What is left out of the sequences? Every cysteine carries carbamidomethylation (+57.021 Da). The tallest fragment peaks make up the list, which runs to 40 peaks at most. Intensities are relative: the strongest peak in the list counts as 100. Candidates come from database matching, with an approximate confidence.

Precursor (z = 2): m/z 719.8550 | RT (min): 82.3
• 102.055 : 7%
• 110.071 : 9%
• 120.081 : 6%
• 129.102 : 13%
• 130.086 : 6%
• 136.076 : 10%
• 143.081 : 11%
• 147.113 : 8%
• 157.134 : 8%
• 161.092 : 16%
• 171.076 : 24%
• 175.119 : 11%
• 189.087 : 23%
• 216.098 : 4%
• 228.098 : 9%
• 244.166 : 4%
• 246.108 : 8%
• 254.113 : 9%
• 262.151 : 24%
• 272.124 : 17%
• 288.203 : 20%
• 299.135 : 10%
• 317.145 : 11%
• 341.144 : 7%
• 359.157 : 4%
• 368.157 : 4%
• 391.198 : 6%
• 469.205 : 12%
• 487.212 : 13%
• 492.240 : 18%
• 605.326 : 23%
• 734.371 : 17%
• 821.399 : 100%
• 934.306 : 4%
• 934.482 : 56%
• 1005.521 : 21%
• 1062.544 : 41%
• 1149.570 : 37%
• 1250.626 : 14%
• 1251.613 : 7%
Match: TSTSGAISELTESR (confidence 0.99)
Theoretical neutral mass: 1437.6947 Da; Error: +0.5 ppm; Share of listed intensity explained: 76%; Bonds covered: 11 of 13; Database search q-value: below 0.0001; Protein match: Cytospin-B (Specc1, Q5SXY1); Protein positions: 75-88; Stretches of unproven order: T1-S2, T11-E12
Assigned peaks: 175.119 (y1); 262.151 (y2); 492.240 (y4); 605.326 (y5); 734.371 (y6); 821.399 (y7); 934.482 (y8); 1005.521 (y9); 1062.544 (y10); 1149.570 (y11); 1250.626 (y12); 189.087 (b2); 171.076 (b2-H2O); 272.124 (b3-H2O); 359.157 (b4-H2O); 487.212 (b6-H2O); 161.092 (a2); 216.098 (int. SGA); 228.098 (int. TSG-H2O); 246.108 (int. TSG); 317.145 (int. TSGA); 102.055 (immonium E)

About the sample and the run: Derived from Mus musculus. Sample details: material: whole brain lysate immunoprecipitate; treatment: anti-Gαo IP, GTPγS; dose: 100 µM nucleotide; extract: gel plug in-gel tryptic digest. Digestion: trypsin. The measurements were made on Q Exactive Plus.